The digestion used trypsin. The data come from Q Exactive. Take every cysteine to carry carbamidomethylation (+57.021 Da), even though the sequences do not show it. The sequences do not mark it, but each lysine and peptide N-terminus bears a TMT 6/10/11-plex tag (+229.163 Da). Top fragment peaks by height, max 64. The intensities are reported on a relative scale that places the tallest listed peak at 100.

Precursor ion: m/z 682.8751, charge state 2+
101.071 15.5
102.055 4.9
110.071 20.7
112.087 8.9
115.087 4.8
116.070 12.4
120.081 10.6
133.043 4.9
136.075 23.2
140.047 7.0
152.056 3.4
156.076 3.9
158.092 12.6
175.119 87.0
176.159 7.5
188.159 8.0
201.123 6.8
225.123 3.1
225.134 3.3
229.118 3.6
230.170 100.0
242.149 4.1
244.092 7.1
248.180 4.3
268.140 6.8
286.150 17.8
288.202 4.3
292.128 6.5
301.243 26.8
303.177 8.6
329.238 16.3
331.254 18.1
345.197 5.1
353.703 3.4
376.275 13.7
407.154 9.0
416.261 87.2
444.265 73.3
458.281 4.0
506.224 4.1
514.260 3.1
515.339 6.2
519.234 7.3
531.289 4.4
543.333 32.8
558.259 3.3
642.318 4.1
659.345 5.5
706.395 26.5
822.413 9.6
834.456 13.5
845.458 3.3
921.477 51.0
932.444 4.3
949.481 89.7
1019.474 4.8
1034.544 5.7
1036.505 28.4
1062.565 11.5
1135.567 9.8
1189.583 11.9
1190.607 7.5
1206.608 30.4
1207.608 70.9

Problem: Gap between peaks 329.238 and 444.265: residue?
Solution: The observed gap, 115.027, agrees with the residue mass of aspartate (D), 115.027.

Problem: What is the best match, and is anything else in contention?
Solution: VDVYQDIQR
Match confidence: secure

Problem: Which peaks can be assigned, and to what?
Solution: Imm-Q 101.071 | Imm-R-NH3 112.087 | Imm-Y 136.075 | y1-NH3+ 158.092 | y1+ 175.119 | internal DI-CO 201.123 | internal DI 229.118 | whole tag 230.170 | internal IQ 242.149 | internal QD 244.092 | y2-NH3+ 286.150 | internal YQ 292.128 | a1+ 301.243 | y2+ 303.177 | b1+ 329.238 | internal YQD 407.154 | y3+ 416.261 | b2+ 444.265 | internal DVYQ 506.224 | y4-NH3+ 514.260 | a3+ 515.339 | y4+ 531.289 | b3+ 543.333 | y5-NH3+ 642.318 | y5+ 659.345 | b4+ 706.395 | y6+ 822.413 | b5+ 834.456 | y7+ 921.477 | b6+ 949.481 | y8-NH3+ 1019.474 | y8+ 1036.505 | b7+ 1062.565

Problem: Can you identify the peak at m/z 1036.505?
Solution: It is y8+ at m/z 1036.505: the last 8 residues (DVYQDIQR), charge 1+.

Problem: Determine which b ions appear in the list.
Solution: b1, b2, b3, b4, b5, b6 and b7.